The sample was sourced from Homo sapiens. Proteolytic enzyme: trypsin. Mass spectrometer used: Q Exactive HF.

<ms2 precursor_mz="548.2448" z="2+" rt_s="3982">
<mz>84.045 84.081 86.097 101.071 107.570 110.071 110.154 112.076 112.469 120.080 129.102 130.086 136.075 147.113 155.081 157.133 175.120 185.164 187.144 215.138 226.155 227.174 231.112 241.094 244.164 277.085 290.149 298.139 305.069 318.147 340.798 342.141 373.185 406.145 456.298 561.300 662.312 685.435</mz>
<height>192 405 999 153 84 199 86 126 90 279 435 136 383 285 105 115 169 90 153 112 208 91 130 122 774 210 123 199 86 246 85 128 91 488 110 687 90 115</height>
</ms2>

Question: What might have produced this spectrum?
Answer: [Gln->pyro-Glu]-QFM[Oxidation]EPGYPK [very strong]

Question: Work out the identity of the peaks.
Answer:
84.045: a1
84.081: imm. K-NH3
101.071: imm. Q
120.080: imm. F
129.102: y1-H2O
130.086: y1-NH3
136.075: imm. Y
147.113: y1
155.081: int PG
226.155: y2-H2O
231.112: a2
241.094: b2-H2O
244.164: y2
277.085: int M[Oxidation]E
318.147: int PGY
406.145: b3
561.300: y5

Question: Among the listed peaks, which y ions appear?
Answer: y1, y2 and y5.

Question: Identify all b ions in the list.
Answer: b3.

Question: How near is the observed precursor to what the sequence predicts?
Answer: The deviation from the calculated m/z of 548.2444 is +0.7 ppm.